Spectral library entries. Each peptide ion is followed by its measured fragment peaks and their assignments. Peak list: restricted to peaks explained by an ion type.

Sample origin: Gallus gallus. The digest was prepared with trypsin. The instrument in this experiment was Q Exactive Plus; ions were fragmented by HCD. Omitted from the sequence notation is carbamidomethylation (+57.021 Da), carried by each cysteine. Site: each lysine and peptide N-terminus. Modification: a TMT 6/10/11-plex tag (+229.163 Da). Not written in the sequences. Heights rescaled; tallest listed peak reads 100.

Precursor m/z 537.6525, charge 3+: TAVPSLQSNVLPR
1013.568	4% = b8
926.538	7% = b7
813.457	26% = y7
798.485	9% = b6
796.434	15% = y7-NH3
795.445	7% = y7-H2O
780.481	4% = b6-H2O
770.497	6% = a6
685.401	87% = b5
667.396	29% = b5-H2O
657.414	6% = a5
598.366	18% = b4
501.322	100% = b3
484.321	9% = y4
473.327	13% = a3
402.253	44% = b2
398.228	4% = y7-H2O^2
385.254	20% = y3
374.261	5% = a2
368.228	4% = y3-NH3
331.217	9% = b1
301.150	8% = SNV internal
272.171	28% = y2
255.145	16% = y2-NH3
230.169	29% = tag ion
202.082	8% = SN internal
185.093	5% = PS internal
175.118	13% = y1
167.081	9% = PS-H2O internal
157.097	4% = PS-CO internal
101.071	14% = immonium Q
Conf.: 99%

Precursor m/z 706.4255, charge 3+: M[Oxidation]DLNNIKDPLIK
871.039	3% = y11^2
813.521	6% = y10^2
709.885	10% = b8^2
699.495	42% = y4
685.091	100% = precursor-CH4SO^3
586.390	3% = y6^2
489.359	8% = y2
428.233	7% = b2-CH4SO
376.274	19% = y1
230.170	28% = tag ion
Conf.: 99%

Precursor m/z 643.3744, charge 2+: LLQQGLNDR
1111.618	30% = b8
996.606	5% = b7
943.492	43% = y8
882.559	14% = b6
854.565	7% = a6
830.408	18% = y7
813.383	5% = y7-NH3
769.476	31% = b5
712.454	15% = b4
702.349	9% = y6
634.862	17% = precursor-NH3^2
634.366	8% = precursor-H2O^2
584.395	30% = b3
574.294	12% = y5
456.337	34% = b2
387.162	13% = y3-NH3
343.253	46% = b1
315.259	28% = a1
273.119	9% = y2-NH3
230.170	89% = tag ion
230.077	5% = ND internal
175.118	100% = y1
158.092	11% = y1-NH3
112.087	12% = immonium R-NH3
Conf.: 99%

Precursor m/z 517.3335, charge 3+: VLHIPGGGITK
858.522	27% = y7
761.470	53% = y6
704.449	25% = y5
692.466	15% = b4
664.469	7% = a4
647.426	11% = y4
590.409	7% = y3
579.381	100% = b3
551.386	29% = a3
477.322	66% = y2
442.322	88% = b2
429.765	23% = y7^2
382.207	7% = PGGGI internal
376.275	46% = y1
329.238	33% = b1
301.243	13% = a1
290.194	27% = b3^2
269.124	32% = PGGG internal
230.170	74% = tag ion
212.103	13% = PGG internal
155.081	20% = PG internal
110.071	55% = immonium H
Conf.: 99%